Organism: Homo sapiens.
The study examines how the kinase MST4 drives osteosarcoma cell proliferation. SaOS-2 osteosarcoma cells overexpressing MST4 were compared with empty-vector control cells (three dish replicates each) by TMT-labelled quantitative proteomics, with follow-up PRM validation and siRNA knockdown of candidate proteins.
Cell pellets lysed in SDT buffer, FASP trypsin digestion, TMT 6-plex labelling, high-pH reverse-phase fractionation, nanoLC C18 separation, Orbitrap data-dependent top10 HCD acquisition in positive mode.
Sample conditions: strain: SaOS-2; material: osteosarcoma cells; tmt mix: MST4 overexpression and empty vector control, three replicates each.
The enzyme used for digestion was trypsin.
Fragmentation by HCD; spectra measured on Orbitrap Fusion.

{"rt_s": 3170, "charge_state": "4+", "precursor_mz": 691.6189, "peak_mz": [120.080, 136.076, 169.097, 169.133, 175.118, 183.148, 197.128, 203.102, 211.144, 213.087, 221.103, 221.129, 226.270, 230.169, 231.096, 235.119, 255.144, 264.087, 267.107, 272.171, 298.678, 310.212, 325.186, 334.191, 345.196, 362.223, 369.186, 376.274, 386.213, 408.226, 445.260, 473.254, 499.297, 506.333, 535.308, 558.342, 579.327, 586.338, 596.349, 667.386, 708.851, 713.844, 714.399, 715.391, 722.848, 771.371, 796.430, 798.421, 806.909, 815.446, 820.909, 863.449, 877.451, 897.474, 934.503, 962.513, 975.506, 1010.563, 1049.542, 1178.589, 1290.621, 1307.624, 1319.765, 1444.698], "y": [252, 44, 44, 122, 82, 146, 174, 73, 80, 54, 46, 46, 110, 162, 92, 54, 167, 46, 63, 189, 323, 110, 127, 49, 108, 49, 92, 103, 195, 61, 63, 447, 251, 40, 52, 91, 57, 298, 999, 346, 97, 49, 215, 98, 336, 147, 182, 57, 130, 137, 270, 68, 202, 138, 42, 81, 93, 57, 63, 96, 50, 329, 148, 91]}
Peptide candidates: {"(tmt)-DQLQTFSEEHPVLLTEAPLNPR": "99%"}
Chemical formula: C120[13C]4H196N31[15N]O39; Monoisotopic mass: 2762.4442 Da; Explained intensity: 88%; Protein: Alpha-centractin (ACTR1A, P61163); Protein positions: 97-118; Observed mass: 2762.446 Da; Order not fixed by the main ion series: none
Ion assignments: 175.12 is y(1) +R; 272.17 is y(2) +P; 386.21 is y(3) +N; 499.30 is y(4) +L; 596.35 is y(5) +P; 298.68 is y(5)++; 667.39 is y(6) +A; 796.43 is y(7) +E; 897.47 is y(8) +T; 1010.56 is y(9) +L; 1319.77 is y(12) +PVL; 345.20 is b(1) +(tmt)-D; 473.25 is b(2) +Q; 586.34 is b(3) +L; 714.40 is b(4) +Q; 815.45 is b(5) +T; 962.51 is b(6) +F; 1049.54 is b(7) +S; 1178.59 is b(8) +E; 1307.62 is b(9) +E; 1444.70 is b(10) +H; 722.85 is b(10)++; 771.37 is b(11)++ +P; 820.91 is b(12)++ +V; 877.45 is b(13)++ +L; 255.14 is y(2)-NH3; 369.19 is y(3)-NH3; 579.33 is y(5)-NH3; 798.42 is b(5)-NH3; 713.84 is b(10)-H2O++; 975.51 is b(15)-H2O++; 445.26 is a(2); 558.34 is a(3); 169.10 is int. AP; 169.13 is int. PV-CO; 183.15 is int. PL-CO; 197.13 is int. PV; 203.10 is int. TE-CO; 211.14 is int. PL; 213.09 is int. TE-H2O; 231.10 is int. TE; 235.12 is int. HP; 267.11 is int. EH; 310.21 is int. PVL; 325.19 is int. PLN; 120.08 is imm F; 230.17 is intact tag